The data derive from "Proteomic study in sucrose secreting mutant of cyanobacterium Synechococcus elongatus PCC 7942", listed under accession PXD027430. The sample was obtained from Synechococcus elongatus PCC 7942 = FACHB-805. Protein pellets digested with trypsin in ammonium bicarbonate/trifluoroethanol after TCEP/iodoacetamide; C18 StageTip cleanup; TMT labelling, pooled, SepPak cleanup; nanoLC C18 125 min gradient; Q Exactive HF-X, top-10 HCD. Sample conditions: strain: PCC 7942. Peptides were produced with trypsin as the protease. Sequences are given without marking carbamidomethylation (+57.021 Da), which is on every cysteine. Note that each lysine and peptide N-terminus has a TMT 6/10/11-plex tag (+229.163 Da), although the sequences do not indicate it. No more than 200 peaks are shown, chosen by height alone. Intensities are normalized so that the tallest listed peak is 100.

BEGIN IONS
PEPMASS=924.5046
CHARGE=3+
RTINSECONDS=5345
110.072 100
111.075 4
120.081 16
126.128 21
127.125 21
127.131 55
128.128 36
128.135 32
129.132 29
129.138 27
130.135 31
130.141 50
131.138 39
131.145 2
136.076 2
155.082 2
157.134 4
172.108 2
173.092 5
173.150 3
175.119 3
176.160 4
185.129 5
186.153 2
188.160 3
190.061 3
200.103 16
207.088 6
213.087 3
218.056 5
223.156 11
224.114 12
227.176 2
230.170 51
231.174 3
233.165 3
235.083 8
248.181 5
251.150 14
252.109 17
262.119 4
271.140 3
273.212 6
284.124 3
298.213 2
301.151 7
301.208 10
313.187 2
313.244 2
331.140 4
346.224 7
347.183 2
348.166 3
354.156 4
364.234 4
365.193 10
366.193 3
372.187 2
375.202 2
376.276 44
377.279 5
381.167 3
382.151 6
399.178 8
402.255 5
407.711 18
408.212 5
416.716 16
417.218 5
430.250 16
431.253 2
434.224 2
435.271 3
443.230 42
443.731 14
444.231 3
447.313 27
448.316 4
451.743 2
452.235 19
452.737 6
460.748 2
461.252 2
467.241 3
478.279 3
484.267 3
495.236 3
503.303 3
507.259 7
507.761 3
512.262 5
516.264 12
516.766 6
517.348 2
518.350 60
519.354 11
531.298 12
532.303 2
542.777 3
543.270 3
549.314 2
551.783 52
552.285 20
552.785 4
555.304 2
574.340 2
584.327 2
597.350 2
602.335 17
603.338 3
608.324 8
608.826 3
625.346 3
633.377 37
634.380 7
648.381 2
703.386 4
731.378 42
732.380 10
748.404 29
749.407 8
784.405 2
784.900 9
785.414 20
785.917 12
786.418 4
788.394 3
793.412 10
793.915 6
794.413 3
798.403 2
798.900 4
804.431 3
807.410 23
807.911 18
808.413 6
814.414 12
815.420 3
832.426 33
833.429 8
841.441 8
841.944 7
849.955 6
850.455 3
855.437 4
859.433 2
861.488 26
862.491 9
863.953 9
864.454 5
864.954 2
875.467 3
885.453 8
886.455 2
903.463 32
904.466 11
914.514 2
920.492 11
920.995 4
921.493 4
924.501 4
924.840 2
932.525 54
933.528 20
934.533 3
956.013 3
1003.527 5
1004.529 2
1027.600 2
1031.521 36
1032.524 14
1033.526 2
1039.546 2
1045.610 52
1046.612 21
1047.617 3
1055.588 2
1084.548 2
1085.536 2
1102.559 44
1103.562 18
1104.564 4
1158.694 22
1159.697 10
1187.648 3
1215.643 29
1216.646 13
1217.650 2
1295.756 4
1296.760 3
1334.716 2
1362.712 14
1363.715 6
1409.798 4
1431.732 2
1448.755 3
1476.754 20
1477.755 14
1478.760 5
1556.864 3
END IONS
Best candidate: AETAETAQALFNHLIALDDAAK
Confidence in the match: near certain
Other possibilities: none in contention
Chemical formula: C117[13C]8H201N29[15N]2O39
Error: +0.5 ppm
Intensity explained: 79%
Order not shown by the fragments: none
Peak assignments: 110.072 = imm. H, 518.350 = y3, 127.131 = reporter, 932.525 = y7, 1045.610 = y8, 230.170 = cleaved tag, 130.141 = reporter, 376.276 = y1, 1102.559 = b9, 731.378 = b5, 131.138 = reporter, 633.377 = y4, 1031.521 = b8, 128.128 = reporter, 832.426 = b6, 903.463 = b7, 128.135 = reporter, 130.135 = reporter, 129.132 = reporter, 1215.643 = b10, 748.404 = y5, 129.138 = reporter, 447.313 = y2, 861.488 = y6, 807.410 = b13++, 1158.694 = y9, 126.128 = reporter, 1046.612 = y8 isotope, 127.125 = reporter, 933.528 = y7 isotope, 1476.754 = b12, 1103.562 = b9 isotope, 807.911 = b13++ isotope, 252.109 = internal NH, 602.335 = b4, 200.103 = internal AQ, 430.250 = b2, 120.081 = imm. F, 1032.524 = b8 isotope, 1477.755 = b12 isotope, 251.150 = internal HL, 1362.712 = b11, 1216.646 = b10 isotope, 531.298 = b3, 224.114 = internal NH-CO, 814.414 = b6-H2O, 519.354 = y3 isotope, 223.156 = internal HL-CO, 904.466 = b7 isotope, 920.492 = b15++, 365.193 = internal NHL, 1159.697 = y9 isotope, 732.380 = b5 isotope, 301.208 = b1, 862.491 = y6 isotope, 863.953 = b14++, 885.453 = b7-H2O, 399.178 = internal FNH, 833.429 = b6 isotope, 749.407 = y5 isotope, 634.380 = y4 isotope, 301.151 = internal TAQ, 1363.715 = b11 isotope, 273.212 = a1, 808.413 = b13++ 2nd isotope, 512.262 = internal LFNH, 377.279 = y1 isotope, 1003.527 = a8, 1478.760 = b12 2nd isotope, 864.454 = b14++ isotope, 173.092 = internal TA, 185.129 = internal AL, 402.255 = a2, 1295.756 = y10, 262.119 = internal FN, 855.437 = b14-NH3++, 920.995 = b15++ isotope, 703.386 = a5, 798.900 = b13-NH3++, 157.134 = internal AL-CO, 921.493 = b15++ 2nd isotope, 111.075 = imm. H isotope, 364.234 = internal HLI, 1104.564 = b9 2nd isotope, 448.316 = y2 isotope, 924.501 = parent+++, 1409.798 = y11, 435.271 = internal HLIA, 875.467 = a7, 603.338 = b4 isotope, 956.013 = b16++, 1047.617 = y8 2nd isotope, 1296.760 = y10 isotope, 231.174 = cleaved tag isotope, 503.303 = a3, 934.533 = y7 2nd isotope, 815.420 = b6-H2O isotope, 366.193 = internal NHL isotope, 271.140 = internal AQA, 478.279 = internal NHLI, 1448.755 = a12, 1556.864 = y12, 804.431 = a6, 1187.648 = a10, 227.176 = internal LI, 574.340 = a4, 886.455 = b7-H2O isotope, 798.403 = b13-H2O++, 313.187 = internal QAL, 1334.716 = a11, 924.840 = parent+++ isotope, 298.213 = internal LIA, 1033.526 = b8 2nd isotope, 375.202 = internal LFN, 1217.650 = b10 2nd isotope, 584.327 = b4-H2O, 864.954 = b14++ 2nd isotope, 155.082 = internal TA-H2O, 532.303 = b3 isotope, 1027.600 = y8-H2O, 914.514 = y7-H2O, 1085.536 = b9-NH3, 1084.548 = b9-H2O, 1004.529 = a8 isotope, 431.253 = b2 isotope, 648.381 = y10++, 131.145 = reporter, 172.108 = internal AQ-CO, 372.187 = internal TAQA